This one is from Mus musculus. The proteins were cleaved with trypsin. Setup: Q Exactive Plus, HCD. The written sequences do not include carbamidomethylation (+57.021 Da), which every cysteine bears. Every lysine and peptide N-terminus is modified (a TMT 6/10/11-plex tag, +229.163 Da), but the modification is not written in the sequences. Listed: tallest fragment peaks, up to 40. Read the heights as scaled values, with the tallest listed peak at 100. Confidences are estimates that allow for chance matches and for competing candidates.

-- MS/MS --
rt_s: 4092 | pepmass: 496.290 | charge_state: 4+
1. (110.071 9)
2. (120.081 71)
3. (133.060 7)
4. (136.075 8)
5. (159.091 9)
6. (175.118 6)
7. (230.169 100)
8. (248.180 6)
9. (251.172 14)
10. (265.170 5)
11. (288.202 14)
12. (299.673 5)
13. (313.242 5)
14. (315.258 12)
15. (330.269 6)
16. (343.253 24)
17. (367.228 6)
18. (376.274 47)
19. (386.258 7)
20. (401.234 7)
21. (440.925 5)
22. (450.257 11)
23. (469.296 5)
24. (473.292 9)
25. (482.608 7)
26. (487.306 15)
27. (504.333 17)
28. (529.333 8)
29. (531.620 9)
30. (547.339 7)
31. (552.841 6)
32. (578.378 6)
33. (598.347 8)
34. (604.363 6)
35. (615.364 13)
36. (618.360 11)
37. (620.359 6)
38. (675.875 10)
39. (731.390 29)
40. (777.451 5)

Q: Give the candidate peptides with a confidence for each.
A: LWSDFKDQQK
Certainty: 0.90

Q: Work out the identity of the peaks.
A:
y1: 376.27
y2: 504.33
y5 2+: 552.84
b1: 343.25
b2: 529.33
b4: 731.39
b6 2+: 618.36
b7 2+: 675.88
y2-NH3: 487.31
y3-NH3: 615.36
b3-H2O: 598.35
a1: 315.26
internal-KD: 473.29
internal-DFK: 620.36
Imm-F: 120.08
Imm-W: 159.09
cleaved tag: 230.17

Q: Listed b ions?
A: b1, b2, b4, b6 and b7.

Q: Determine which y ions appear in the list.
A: y1, y2 and y5.

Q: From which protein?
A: Probable ATP-dependent RNA helicase DDX46 (Ddx46, Q569Z5), residues 752 to 761.